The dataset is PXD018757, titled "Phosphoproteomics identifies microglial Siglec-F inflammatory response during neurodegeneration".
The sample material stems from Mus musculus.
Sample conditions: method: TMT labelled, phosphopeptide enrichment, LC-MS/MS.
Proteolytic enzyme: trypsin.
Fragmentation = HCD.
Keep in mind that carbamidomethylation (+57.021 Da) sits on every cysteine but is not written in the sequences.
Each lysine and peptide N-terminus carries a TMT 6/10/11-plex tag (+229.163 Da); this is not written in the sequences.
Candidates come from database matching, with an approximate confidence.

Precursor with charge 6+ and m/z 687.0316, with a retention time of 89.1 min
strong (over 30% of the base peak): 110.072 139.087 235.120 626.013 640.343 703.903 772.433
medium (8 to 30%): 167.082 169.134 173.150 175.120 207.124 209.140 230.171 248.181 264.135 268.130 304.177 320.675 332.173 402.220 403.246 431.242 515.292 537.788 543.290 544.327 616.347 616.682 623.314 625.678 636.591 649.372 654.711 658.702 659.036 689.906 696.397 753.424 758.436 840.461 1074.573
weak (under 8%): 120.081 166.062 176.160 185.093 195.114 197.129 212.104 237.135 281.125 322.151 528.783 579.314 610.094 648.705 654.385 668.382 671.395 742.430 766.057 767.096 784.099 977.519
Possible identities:
  GDGLVAPRPGSVAHPPHVIPNS[Phospho]PPSTPVPHSLPPSPSR - 55%
  GDGLVAPRPGSVAHPPHVIPNSPPST[Phospho]PVPHSLPPSPSR - 25%
  GDGLVAPRPGSVAHPPHVIPNSPPS[Phospho]TPVPHSLPPSPSR - 10%
Observed mass: 4116.146 Da
Annotation, taking the likeliest candidate: y1 at 175.12; y5 at 543.29; y6 at 640.34; y6^2 at 320.68; y7 at 753.42; y8 at 840.46; y9 at 977.52; y10 at 1074.57; y10^2 at 537.79; b2 at 402.22; b5 at 671.40; b6 at 742.43; b12^2 at 668.38; b13^2 at 703.90; b14^2 at 772.43; b14^3 at 515.29; b17^3 at 625.68; b18^3 at 658.70; b19^3 at 696.40; y6-17 at 623.31; y10-18^2 at 528.78; a3 at 431.24; int. PS-18 at 167.08; int. PV-28 at 169.13; int. PS at 185.09; int. PP at 195.11; int. PV at 197.13; int. HP-28 at 207.12; int. HV-28 at 209.14; int. PN at 212.10; int. HP at 235.12; int. HV at 237.14; int. PHS at 322.15; int. HPP at 332.17; int. PPHVI at 544.33; int. PPSTPV at 579.31; H immonium at 110.07; intact tag at 230.17; b17^3+i at 626.01; b18^3+i at 659.04